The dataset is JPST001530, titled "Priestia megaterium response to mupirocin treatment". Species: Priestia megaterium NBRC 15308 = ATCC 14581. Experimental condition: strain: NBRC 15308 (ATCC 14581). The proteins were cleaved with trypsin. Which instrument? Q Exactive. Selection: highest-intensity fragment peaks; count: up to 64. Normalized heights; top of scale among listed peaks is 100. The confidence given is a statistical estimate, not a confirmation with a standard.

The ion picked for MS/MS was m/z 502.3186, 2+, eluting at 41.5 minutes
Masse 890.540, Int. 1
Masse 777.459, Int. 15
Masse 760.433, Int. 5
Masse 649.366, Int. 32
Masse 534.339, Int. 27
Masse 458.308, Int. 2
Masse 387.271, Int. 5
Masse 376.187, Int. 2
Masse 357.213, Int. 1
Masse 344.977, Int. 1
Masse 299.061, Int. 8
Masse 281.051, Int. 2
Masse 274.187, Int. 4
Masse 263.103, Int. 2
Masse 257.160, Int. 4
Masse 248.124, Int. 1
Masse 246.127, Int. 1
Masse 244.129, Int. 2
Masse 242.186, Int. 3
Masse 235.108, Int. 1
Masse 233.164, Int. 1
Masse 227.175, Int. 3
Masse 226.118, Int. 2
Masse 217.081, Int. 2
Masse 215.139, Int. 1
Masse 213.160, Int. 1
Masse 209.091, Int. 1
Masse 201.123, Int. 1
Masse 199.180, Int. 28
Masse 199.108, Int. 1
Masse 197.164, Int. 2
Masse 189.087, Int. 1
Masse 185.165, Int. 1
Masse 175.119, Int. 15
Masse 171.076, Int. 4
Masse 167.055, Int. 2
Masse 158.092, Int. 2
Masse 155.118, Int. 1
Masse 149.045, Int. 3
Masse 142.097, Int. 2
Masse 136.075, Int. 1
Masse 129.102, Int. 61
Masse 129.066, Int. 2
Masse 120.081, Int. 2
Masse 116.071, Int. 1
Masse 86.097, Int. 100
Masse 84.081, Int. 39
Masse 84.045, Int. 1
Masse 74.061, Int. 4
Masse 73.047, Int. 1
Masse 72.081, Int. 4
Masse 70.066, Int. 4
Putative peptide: ILKDFIVR (confident)
PTMs: none | Formula: C48H82N12O11 | Theoretical neutral mass: 1002.6226 Da | Intensity explained: 72% | Bond coverage: 7 of 7 | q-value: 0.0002 | Order not fixed by the main ion series: none
Assigned peaks: 72.08 -> imm. V; 84.08 -> imm. K-NH3; 86.10 -> imm. L/I; 120.08 -> imm. F; 158.09 -> y1-NH3; 175.12 -> y1; 185.17 -> int IV-CO; 199.18 -> a2; 213.16 -> int IV; 227.18 -> b2; 235.11 -> int DF-CO; 242.19 -> int LK; 244.13 -> int KD; 257.16 -> y2-NH3; 263.10 -> int DF; 274.19 -> y2; 357.21 -> b6-NH3++; 376.19 -> int DFI; 387.27 -> y3; 534.34 -> y4; 649.37 -> y5; 760.43 -> y6-NH3; 777.46 -> y6; 890.54 -> y7